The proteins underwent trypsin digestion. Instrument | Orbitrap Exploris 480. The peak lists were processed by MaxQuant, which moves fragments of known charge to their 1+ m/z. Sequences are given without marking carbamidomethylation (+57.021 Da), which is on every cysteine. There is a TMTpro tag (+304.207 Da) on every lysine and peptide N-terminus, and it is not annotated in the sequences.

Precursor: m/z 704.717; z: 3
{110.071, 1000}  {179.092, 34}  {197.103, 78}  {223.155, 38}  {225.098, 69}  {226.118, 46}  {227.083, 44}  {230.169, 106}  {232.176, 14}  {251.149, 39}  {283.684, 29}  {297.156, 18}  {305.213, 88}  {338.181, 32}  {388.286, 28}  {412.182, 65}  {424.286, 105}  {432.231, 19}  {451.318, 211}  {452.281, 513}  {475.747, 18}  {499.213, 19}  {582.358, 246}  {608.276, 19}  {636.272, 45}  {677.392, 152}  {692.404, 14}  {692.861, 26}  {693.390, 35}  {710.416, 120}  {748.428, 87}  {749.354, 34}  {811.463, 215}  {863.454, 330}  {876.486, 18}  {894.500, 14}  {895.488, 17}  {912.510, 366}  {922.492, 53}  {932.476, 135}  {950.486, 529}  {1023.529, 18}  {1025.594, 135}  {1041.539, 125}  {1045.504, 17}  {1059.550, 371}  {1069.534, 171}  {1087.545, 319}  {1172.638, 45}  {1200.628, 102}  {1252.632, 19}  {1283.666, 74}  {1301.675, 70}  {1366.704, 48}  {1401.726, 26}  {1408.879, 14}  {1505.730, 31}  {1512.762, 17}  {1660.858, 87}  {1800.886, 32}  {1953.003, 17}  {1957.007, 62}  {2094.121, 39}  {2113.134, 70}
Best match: FPQADSHLTTQMK 0.99
PTMs: only the fixed ones
Elemental formula: C81[13C]14H152N20[15N]4O27S
Calculated monoisotopic mass: 2111.1331 Da
Backbone bonds with an ion: 11 of 12
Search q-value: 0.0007
Precursor neutral mass: 2111.129 Da
Residues whose order the peaks leave open: P2-Q3
Marked peaks: imm H (110.071) | int(SH-CO) (197.103) | int(HL-CO) (223.155) | int(SH) (225.098) | int(PQ) (226.118) | int(HL) (251.149) | int(PQA) (297.156) | tag ion (305.213) | int(SHL) (338.181) | int(PQAD) (412.182) | a1 (424.286) | y1 (451.318) | b1 (452.281) | int(PQADS) (499.213) | y2 (582.358) | int(PQADSH) (636.272) | b3 (677.392) | y3-H2O (692.404) | b10-H2O^2+ (692.861) | y3-NH3 (693.390) | y3 (710.416) | b4 (748.428) | y4 (811.463) | b5 (863.454) | y5-H2O (894.500) | y5-NH3 (895.488) | y5 (912.510) | a6 (922.492) | b6-H2O (932.476) | b6 (950.486) | y6 (1025.594) | a7 (1059.550) | b7-H2O (1069.534) | b7 (1087.545) | a8 (1172.638) | b8 (1200.628) | b9-H2O (1283.666) | b9 (1301.675) | b11-H2O (1512.762) | y12 (1660.858)